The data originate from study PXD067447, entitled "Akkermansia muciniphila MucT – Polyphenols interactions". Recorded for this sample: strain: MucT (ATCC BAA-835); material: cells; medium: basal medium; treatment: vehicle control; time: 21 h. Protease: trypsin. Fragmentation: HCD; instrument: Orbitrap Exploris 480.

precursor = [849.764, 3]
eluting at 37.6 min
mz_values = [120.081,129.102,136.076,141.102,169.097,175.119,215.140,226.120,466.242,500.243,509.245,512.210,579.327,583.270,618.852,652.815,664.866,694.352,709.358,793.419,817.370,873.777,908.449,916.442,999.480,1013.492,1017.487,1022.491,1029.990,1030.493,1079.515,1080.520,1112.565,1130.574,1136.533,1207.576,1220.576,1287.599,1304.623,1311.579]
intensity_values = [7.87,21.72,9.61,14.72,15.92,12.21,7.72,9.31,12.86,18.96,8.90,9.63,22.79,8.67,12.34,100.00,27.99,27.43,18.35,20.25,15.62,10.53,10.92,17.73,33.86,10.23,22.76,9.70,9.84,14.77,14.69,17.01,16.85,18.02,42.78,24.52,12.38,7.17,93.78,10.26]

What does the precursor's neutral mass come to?
The expression (m/z − 1.00728) × 3 evaluates to 2546.270 Da.

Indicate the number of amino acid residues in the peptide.
Peptide length = 23 residues.

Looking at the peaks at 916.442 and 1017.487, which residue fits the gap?
The distance between the peaks is 101.045, which fits the residue mass of threonine (T), 101.048.

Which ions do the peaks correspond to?
y1 175.119, y3 466.242, y4 579.327, y5 694.352, y6 793.419, y7 908.449, y8 1022.491, y9 1079.515, y10 1136.533, y11 1207.576, y12 1304.623, y12++ 652.815, y13++ 709.358, b5 583.270, b7 817.370, b8 916.442, b9 1017.487, b9++ 509.245, b10 1130.574, y12-NH3 1287.599, b9-H2O 999.480, b9-H2O++ 500.243, b10-H2O 1112.565, internal-PA-CO 141.102, internal-PA 169.097, internal-TI 215.140, internal-PAG 226.120, internal-PAGGND 512.210, Y immonium 136.076, y9 M+1 1080.520

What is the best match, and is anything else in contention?
[Gln->pyro-Glu]-QKVEDYAVTILPAGGNDVDLYQR
Confidence: 0.99

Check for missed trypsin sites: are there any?
1 skipped, after K2.